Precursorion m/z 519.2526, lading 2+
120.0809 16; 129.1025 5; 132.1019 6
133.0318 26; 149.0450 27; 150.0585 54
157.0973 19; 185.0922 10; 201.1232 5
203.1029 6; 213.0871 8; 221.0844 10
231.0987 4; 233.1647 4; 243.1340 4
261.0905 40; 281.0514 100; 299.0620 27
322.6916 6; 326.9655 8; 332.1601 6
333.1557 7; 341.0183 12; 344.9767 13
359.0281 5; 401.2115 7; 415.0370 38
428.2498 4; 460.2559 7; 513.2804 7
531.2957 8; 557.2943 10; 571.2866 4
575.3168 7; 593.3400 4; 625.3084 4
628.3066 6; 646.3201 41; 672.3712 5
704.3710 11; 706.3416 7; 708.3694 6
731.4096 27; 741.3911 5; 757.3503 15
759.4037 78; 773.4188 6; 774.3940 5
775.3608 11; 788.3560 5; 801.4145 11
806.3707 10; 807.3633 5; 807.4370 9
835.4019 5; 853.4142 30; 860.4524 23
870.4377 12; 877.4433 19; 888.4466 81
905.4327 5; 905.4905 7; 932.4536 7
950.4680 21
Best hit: SPFKADIEM
ID confidence: high, 99%
Mods: none | Elemental formula: C46H72N10O15S | Calculated monoisotopic mass: 1036.4899 Da | Cleavages seen: 8 of 8 | Stretches of unproven order: none
Interpreted peaks:
888.4466: b8
759.4037: b7
150.0585: y1
646.3201: b6
261.0905: y2-H2O
853.4142: y7
731.4096: a7
860.4524: a8
950.4680: y8
157.0973: a2
120.0809: imm(F)
870.4377: b8-H2O
185.0922: b2
531.2957: b5
932.4536: y8-H2O
460.2559: b4
513.2804: b5-H2O
706.3416: y6
628.3066: b6-H2O
332.1601: b3
835.4019: y7-H2O
741.3911: b7-H2O
672.3712: internal PFKADI
243.1340: internal IE
428.2498: internal KADI

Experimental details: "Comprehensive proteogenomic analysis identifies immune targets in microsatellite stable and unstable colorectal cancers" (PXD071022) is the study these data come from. Material from Homo sapiens was analysed. Sample details: material: primary tumor tissue (rectum); clinical group: rectum adenocarcinoma; extract: HLA class I peptides (W6/32 immunoprecipitation). No protease was used to prepare these peptides. Measured on Orbitrap Ascend.